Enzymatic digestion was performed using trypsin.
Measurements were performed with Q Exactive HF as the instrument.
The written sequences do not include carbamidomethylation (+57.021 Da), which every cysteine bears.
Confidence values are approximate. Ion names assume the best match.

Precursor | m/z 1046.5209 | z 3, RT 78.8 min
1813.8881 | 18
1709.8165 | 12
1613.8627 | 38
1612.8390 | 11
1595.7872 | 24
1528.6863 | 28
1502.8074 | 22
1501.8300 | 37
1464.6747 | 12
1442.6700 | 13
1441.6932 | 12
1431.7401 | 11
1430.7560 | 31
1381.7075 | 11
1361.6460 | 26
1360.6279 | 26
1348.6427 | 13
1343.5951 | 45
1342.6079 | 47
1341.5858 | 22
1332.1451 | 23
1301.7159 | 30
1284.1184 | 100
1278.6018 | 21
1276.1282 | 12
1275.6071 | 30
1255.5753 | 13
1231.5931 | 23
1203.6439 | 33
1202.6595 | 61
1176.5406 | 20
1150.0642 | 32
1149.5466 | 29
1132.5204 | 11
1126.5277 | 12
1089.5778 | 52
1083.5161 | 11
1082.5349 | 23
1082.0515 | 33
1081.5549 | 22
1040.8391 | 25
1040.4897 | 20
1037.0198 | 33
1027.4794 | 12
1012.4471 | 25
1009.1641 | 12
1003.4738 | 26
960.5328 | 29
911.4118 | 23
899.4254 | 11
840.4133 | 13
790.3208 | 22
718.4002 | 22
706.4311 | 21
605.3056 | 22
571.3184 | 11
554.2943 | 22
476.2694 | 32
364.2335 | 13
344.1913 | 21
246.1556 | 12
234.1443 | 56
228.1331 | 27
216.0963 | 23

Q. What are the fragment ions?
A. 216.10 -> internal NT, 228.13 -> b2, 234.14 -> y2, 344.19 -> internal TNK, 476.27 -> y4, 554.29 -> b5-NH3, 571.32 -> b5, 605.31 -> y5, 718.40 -> y6, 840.41 -> b8, 960.53 -> y8, 1003.47 -> b9, 1040.84 -> precursor-NH3^3, 1089.58 -> y9, 1132.52 -> b10, 1202.66 -> y10, 1231.59 -> b11, 1275.61 -> y22-NH3^2, 1284.12 -> y22^2, 1301.72 -> y11, 1342.61 -> b12-H2O, 1343.60 -> b12-NH3, 1360.63 -> b12, 1430.76 -> y12, 1501.83 -> y13, 1612.84 -> y14-H2O

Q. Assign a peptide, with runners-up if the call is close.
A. INTNKPGDYEVEFEAEVLENKIELESK, probability 0.99

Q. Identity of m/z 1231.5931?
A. m/z 1231.5931: b11, the first 11 residues (INTNKPGDYEV), charge 1+.

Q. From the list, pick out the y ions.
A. y2, y4, y5, y6, y8, y9, y10, y11, y12, y13 and y22.

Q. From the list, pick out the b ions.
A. b2, b5, b8, b9, b10, b11 and b12.

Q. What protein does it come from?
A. Apolipophorins (100120378, A0A7M7G5E8), residues 1306 to 1332.